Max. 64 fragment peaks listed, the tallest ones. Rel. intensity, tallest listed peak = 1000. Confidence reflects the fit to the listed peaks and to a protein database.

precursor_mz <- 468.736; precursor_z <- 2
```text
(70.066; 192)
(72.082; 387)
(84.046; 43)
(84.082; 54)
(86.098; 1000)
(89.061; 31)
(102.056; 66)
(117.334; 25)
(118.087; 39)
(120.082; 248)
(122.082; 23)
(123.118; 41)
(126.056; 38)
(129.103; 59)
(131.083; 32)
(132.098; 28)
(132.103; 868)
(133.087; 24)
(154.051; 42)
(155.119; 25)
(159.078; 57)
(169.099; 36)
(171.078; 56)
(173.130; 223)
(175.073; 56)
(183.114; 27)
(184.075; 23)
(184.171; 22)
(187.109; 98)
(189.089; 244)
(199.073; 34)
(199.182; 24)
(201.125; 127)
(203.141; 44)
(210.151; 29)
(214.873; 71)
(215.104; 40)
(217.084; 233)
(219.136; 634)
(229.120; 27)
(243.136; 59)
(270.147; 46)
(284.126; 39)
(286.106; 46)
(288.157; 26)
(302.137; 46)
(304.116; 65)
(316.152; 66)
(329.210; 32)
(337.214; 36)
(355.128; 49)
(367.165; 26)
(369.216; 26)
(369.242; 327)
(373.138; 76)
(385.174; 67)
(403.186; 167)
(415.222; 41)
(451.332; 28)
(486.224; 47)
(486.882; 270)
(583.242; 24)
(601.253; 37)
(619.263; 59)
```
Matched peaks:
ion	m/z
immonium V	72.082
immonium E-H2O	84.046
immonium L/I	86.098
immonium E	102.056
y1	132.103
int. VS-H2O	169.099
int. SS	175.073
int. VS	187.109
a2	189.089
b2-H2O	199.073
y2-H2O	201.125
int. DV	215.104
b2	217.084
y2	219.136
int. LD	229.120
int. SSL-H2O	270.147
int. DVS-H2O	284.126
b3-H2O	286.106
int. SSL	288.157
int. DVS	302.137
b3	304.116
int. SLD	316.152
b4-H2O	373.138
int. SSLD	403.186
y4-H2O	415.222
b5-H2O	486.224
b6-H2O	601.253
b6	619.263
Potential peptides:
  SESSLDVSL	0.99
Modifications: none
Share of listed intensity explained: 66%
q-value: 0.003
Source protein: Centrosomal P4.1-associated protein (CPAP, Q9HC77)
Location: 549-557
Measured neutral mass: 935.457 Da
Order not fixed by the main ion series: S1-E2, S4-D6

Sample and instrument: Sample: Homo sapiens. Conditions of this sample: strain: HAP1; material: cultured cells; extract: HLA class I immunopeptides (W6/32 immunoprecipitation). The peptides were not produced by a protease digestion step. Setup: Q Exactive HF, HCD.